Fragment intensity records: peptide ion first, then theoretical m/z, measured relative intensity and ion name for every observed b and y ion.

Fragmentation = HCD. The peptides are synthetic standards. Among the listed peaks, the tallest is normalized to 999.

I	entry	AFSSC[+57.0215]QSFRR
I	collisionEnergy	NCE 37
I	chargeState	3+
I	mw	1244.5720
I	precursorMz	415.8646
|| m/z || Abundance || ion ||
|| 175.119 || 909 || y1 ||
|| 219.113 || 150 || b2 ||
|| 283.164 || 30 || y4++ ||
|| 331.220 || 10 || y2 ||
|| 347.193 || 70 || y5++ ||
|| 427.208 || 210 || y6++ ||
|| 470.725 || 310 || y7++ ||
|| 514.241 || 999 || y8++ ||
|| 565.320 || 90 || y4 ||
|| 587.775 || 110 || y9++ ||
|| 693.379 || 50 || y5 ||

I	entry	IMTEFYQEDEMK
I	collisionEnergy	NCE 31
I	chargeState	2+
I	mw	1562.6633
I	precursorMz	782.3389
|| m/z || Abundance || ion ||
|| 147.113 || 120 || y1 ||
|| 245.132 || 559 || b2 ||
|| 278.153 || 230 || y2 ||
|| 346.180 || 170 || b3 ||
|| 407.196 || 140 || y3 ||
|| 475.222 || 40 || b4 ||
|| 522.223 || 330 || y4 ||
|| 651.265 || 490 || y5 ||
|| 779.324 || 460 || y6 ||
|| 942.387 || 949 || y7 ||
|| 1089.456 || 929 || y8 ||
|| 1218.498 || 370 || y9 ||
|| 1319.546 || 999 || y10 ||
|| 1450.587 || 200 || y11 ||

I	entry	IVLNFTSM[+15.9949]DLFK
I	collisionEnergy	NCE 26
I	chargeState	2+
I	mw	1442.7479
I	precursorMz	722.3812
|| m/z || Abundance || ion ||
|| 147.113 || 80 || y1 ||
|| 213.160 || 999 || b2 ||
|| 294.181 || 120 || y2 ||
|| 326.244 || 160 || b3 ||
|| 407.265 || 40 || y3 ||
|| 440.287 || 110 || b4 ||
|| 502.742 || 50 || y8++ ||
|| 522.292 || 60 || y4 ||
|| 559.763 || 60 || y9++ ||
|| 587.355 || 70 || b5 ||
|| 616.305 || 270 || y10++ ||
|| 665.839 || 40 || y11++ ||
|| 669.328 || 90 || y5 ||
|| 688.403 || 10 || b6 ||
|| 756.360 || 300 || y6 ||
|| 857.407 || 589 || y7 ||
|| 922.470 || 10 || b8 ||
|| 1004.476 || 480 || y8 ||
|| 1037.497 || 20 || b9 ||
|| 1118.519 || 579 || y9 ||
|| 1150.581 || 30 || b10 ||
|| 1231.603 || 699 || y10 ||
|| 1330.671 || 40 || y11 ||

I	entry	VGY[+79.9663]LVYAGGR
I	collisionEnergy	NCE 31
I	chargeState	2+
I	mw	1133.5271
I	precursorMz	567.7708
|| m/z || Abundance || ion ||
|| 157.097 || 100 || b2 ||
|| 175.119 || 30 || y1 ||
|| 232.140 || 20 || y2 ||
|| 289.162 || 180 || y3 ||
|| 360.199 || 330 || y4 ||
|| 400.127 || 539 || b3 ||
|| 513.211 || 390 || b4 ||
|| 518.237 || 50 || y9++ ||
|| 523.262 || 999 || y5 ||
|| 612.279 || 80 || b5 ||
|| 622.331 || 500 || y6 ||
|| 735.415 || 310 || y7 ||
|| 775.343 || 10 || b6 ||
|| 978.444 || 200 || y8 ||
|| 1035.466 || 300 || y9 ||

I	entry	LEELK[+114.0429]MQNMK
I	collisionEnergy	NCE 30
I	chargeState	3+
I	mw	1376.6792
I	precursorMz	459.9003
|| m/z || Abundance || ion ||
|| 147.113 || 250 || y1 ||
|| 243.134 || 589 || b2 ||
|| 278.153 || 170 || y2 ||
|| 364.203 || 20 || b5++ ||
|| 372.177 || 280 || b3 ||
|| 392.196 || 320 || y3 ||
|| 447.220 || 180 || y6++ ||
|| 493.752 || 30 || b7++ ||
|| 503.762 || 200 || y7++ ||
|| 520.255 || 370 || y4 ||
|| 550.774 || 30 || b8++ ||
|| 568.284 || 30 || y8++ ||
|| 632.805 || 100 || y9++ ||
|| 651.295 || 999 || y5 ||
|| 727.398 || 40 || b5 ||
|| 893.433 || 180 || y6 ||
|| 1006.517 || 60 || y7 ||

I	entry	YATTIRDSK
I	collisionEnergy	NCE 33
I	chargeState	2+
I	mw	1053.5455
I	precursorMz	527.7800
|| m/z || Abundance || ion ||
|| 147.113 || 90 || y1 ||
|| 234.145 || 430 || y2 ||
|| 235.108 || 360 || b2 ||
|| 336.155 || 40 || b3 ||
|| 349.172 || 20 || y3 ||
|| 360.206 || 20 || y6++ ||
|| 410.730 || 210 || y7++ ||
|| 446.248 || 160 || y8++ ||
|| 505.273 || 90 || y4 ||
|| 618.357 || 160 || y5 ||
|| 706.388 || 20 || b6 ||
|| 719.405 || 360 || y6 ||
|| 820.452 || 999 || y7 ||
|| 891.489 || 450 || y8 ||
|| 908.447 || 40 || b8 ||

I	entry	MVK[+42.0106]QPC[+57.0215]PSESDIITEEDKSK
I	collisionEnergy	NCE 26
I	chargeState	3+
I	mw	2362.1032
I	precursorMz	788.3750
|| m/z || Abundance || ion ||
|| 231.116 || 50 || b2 ||
|| 234.145 || 10 || y2 ||
|| 362.240 || 30 || y3 ||
|| 401.222 || 300 || b3 ||
|| 475.245 || 10 || y8++ ||
|| 529.280 || 130 || b4 ||
|| 606.309 || 30 || y5 ||
|| 632.817 || 10 || y11++ ||
|| 735.352 || 40 || y6 ||
|| 786.364 || 50 || b6 ||
|| 789.381 || 310 || y14++ ||
|| 836.400 || 110 || y7 ||
|| 869.396 || 60 || y15++ ||
|| 917.922 || 999 || y16++ ||
|| 949.484 || 90 || y8 ||
|| 981.952 || 60 || y17++ ||
|| 1062.568 || 30 || y9 ||
|| 1067.004 || 110 || y18++ ||
|| 1116.539 || 10 || y19++ ||
|| 1177.595 || 10 || y10 ||
|| 1264.627 || 40 || y11 ||
|| 1301.550 || 20 || b11 ||
|| 1577.754 || 120 || y14 ||

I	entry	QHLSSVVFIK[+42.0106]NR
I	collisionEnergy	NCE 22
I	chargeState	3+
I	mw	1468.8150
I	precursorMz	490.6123
|| m/z || Abundance || ion ||
|| 175.119 || 40 || y1 ||
|| 230.137 || 20 || y3++ ||
|| 286.679 || 160 || y4++ ||
|| 289.162 || 140 || y2 ||
|| 326.674 || 10 || b6++ ||
|| 360.214 || 519 || y5++ ||
|| 376.208 || 110 || b7++ ||
|| 379.209 || 10 || b3 ||
|| 409.748 || 150 || y6++ ||
|| 449.743 || 100 || b8++ ||
|| 459.267 || 629 || y3 ||
|| 553.273 || 50 || b5 ||
|| 572.352 || 639 || y4 ||
|| 652.341 || 669 || b6 ||
|| 719.420 || 999 || y5 ||
|| 751.410 || 509 || b7 ||
|| 818.488 || 110 || y6 ||
|| 898.478 || 200 || b8 ||
|| 1011.562 || 20 || b9 ||